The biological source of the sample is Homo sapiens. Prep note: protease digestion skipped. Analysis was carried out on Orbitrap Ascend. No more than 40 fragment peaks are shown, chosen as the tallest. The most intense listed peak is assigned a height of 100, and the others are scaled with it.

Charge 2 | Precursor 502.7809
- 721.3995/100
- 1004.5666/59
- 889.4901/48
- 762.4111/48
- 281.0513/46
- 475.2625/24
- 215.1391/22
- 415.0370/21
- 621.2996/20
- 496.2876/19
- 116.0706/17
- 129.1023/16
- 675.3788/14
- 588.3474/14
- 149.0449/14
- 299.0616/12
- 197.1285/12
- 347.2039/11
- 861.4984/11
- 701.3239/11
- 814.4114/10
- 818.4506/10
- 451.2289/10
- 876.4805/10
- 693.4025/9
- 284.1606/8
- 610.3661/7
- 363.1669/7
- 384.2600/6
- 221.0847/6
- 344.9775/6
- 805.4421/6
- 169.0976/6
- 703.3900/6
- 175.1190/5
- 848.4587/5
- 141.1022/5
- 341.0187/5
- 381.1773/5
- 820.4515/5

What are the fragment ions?
116.0706 y1, 169.0976 y2-H2O, 284.1606 y3, 496.2876 b4, 693.4025 a6, 703.3900 b6-H2O, 721.3995 b6, 818.4506 b7, 848.4587 y8, 861.4984 a8, 889.4901 b8

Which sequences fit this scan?
RPLEPQPAP (confidence 0.99)